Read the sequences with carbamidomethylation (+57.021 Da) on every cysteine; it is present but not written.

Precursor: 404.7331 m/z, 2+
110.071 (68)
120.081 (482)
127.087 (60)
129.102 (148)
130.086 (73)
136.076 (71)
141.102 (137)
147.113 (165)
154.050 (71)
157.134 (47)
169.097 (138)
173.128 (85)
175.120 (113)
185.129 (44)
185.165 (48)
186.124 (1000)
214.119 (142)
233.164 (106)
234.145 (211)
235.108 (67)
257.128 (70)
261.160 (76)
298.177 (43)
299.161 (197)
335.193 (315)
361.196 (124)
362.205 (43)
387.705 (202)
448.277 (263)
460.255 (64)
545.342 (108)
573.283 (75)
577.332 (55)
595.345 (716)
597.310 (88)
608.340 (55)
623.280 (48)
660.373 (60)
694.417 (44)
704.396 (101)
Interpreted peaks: y1+ +K (147.113), y2+ +S (234.145), y3+ +T (335.193), y4+ +L (448.277), y5+ +F (595.345), y5++ (298.177), y6+ +V (694.417), b2+ +NV (214.119), y1-H2O+ (129.102), y1-NH3+ (130.086), y5-H2O+ (577.332), a2+ (186.124), internal FL-CO (233.164), internal FL (261.160), internal FLT (362.205), immonium F (120.081)
Assignment: NVFLTSK
Probability: 99%
Modified residues: none; Monoisotopic mass: 807.4491 Da; Bonds covered: 6 of 6; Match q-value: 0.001; Taxon: Scophthalmus maximus; Observed mass: 807.452 Da

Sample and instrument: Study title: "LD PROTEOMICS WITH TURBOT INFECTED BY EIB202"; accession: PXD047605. The sample derives from Scophthalmus maximus. Sample conditions: material: liver lipid droplets; time: 48 hours post-injection; treatment: PBS injection (control). Digestion of the proteins employed trypsin. Precursors were fragmented using HCD; instrument: Q Exactive HF.